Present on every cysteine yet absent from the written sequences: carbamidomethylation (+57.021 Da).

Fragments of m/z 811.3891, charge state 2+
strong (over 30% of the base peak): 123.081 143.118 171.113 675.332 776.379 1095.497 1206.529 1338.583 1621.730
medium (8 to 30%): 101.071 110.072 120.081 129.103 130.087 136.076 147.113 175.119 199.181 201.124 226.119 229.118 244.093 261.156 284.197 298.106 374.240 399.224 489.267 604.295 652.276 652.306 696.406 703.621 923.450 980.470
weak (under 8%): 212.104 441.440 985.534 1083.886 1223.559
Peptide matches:
1. GLLDQN(deam)GFTADDINK (99%)
Modified residues: deamidation on N6
Formula: C69H108N18O27
Precursor mass error: +0.3 ppm
Intensity explained: 73%
Protein: Heat shock 70 kDa protein 14 (HSPA14, Q0VDF9)
Location: 317-331
Protein's organism: Homo sapiens
Measured neutral mass: 1620.764 Da
Order not fixed by the main ion series: G1-L2
Matched peaks:
* 147.113 = y1
* 261.156 = y2
* 374.240 = y3
* 489.267 = y4
* 604.295 = y5
* 675.332 = y6
* 776.379 = y7
* 923.450 = y8
* 980.470 = y9
* 1095.497 = y10
* 1223.559 = y11
* 1338.583 = y12
* 171.113 = b2
* 284.197 = b3
* 399.224 = b4
* 129.103 = y1-H2O
* 130.087 = y1-NH3
* 1206.529 = y11-NH3
* 143.118 = a2
* 201.124 = LD-CO internal
* 229.118 = LD internal
* 244.093 = DQ internal
* 101.071 = Imm-Q
* 120.081 = Imm-F

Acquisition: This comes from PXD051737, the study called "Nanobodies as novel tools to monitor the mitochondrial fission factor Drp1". Sample species: Homo sapiens. Conditions of this sample: strain: HEK293; material: cell lysate pull-down (bound fraction); extract: nanotrap immunoprecipitation. The sample was digested using trypsin. Instrument of acquisition: Q Exactive HF. Multiply charged fragments may be listed at their singly charged m/z, since the data were charge-deconvoluted.